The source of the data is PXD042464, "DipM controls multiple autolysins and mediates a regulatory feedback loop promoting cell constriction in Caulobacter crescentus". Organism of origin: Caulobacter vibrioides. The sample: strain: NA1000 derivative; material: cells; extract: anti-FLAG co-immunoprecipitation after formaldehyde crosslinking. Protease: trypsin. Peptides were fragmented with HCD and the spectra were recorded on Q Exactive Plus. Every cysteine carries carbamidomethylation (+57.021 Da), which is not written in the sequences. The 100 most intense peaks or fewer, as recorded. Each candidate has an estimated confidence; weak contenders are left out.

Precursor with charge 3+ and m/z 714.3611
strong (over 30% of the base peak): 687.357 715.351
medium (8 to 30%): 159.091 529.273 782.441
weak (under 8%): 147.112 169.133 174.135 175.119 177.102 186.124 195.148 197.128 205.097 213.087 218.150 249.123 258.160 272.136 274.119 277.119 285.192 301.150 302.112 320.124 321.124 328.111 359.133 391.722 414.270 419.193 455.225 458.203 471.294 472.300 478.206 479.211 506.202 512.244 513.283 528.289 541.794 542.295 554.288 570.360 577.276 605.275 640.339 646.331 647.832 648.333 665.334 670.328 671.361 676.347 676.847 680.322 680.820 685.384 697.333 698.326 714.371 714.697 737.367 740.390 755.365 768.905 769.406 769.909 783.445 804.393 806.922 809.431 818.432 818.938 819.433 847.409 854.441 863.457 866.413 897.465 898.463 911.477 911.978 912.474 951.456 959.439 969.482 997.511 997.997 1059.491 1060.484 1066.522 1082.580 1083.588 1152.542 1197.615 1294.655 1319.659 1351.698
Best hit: FGDWVGKGPN[Deamidated]GKDPDVGPVAK - high, 98%
Mods: deamidation on N10
Molecular formula: C97H145N25O30
Mass error: +1.2 ppm
Matched intensity: 34%
Bonds covered: 19 of 20
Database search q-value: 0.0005
Protein match: Peptidase, M16 family (CCNA_02721, A0A0H3CCX1)
Residues: 286-306
Species: Caulobacter vibrioides
Precursor neutral mass: 2140.061 Da
Stretches of unproven order: P18-V19
Marked peaks: 147.11 is y1 | 218.15 is y2 | 414.27 is y4 | 471.29 is y5 | 570.36 is y6 | 685.38 is y7 | 782.44 is y8 | 391.72 is y8 2+ | 897.47 is y9 | 513.28 is y10 2+ | 1082.58 is y11 | 541.79 is y11 2+ | 1197.62 is y12 | 1294.66 is y13 | 647.83 is y13 2+ | 1351.70 is y14 | 676.35 is y14 2+ | 740.39 is y15 2+ | 768.91 is y16 2+ | 818.43 is y17 2+ | 911.48 is y18 2+ | 646.33 is y19 3+ | 997.51 is y20 2+ | 665.33 is y20 3+ | 205.10 is b2 | 320.12 is b3 | 506.20 is b4 | 605.28 is b5 | 847.41 is b8 | 1059.49 is b10 | 680.32 is b13 2+ | 809.43 is y17-H2O 2+ | 302.11 is b3-H2O | 177.10 is a2 | 478.21 is a4 | 577.28 is a5 | 285.19 is internal VGK | 301.15 is internal N[Deamidated]GK | 328.11 is internal DPD | 359.13 is internal GDW | 458.20 is internal GDWV | 159.09 is Imm-W | 321.12 is b3 iso1 | 472.30 is y5 iso1 | 479.21 is a4 iso1 | 542.30 is y11 2+ iso1 | 648.33 is y13 2+ iso1 | 676.85 is y14 2+ iso1 | 680.82 is b13 2+ iso1 | 769.41 is y16 2+ iso1 | 769.91 is y16 2+ iso2 | 783.45 is y8 iso1 | 818.94 is y17 2+ iso1 | 819.43 is y17 2+ iso2 | 898.46 is y9 iso1 | 911.98 is y18 2+ iso1 | 912.47 is y18 2+ iso2 | 1083.59 is y11 iso1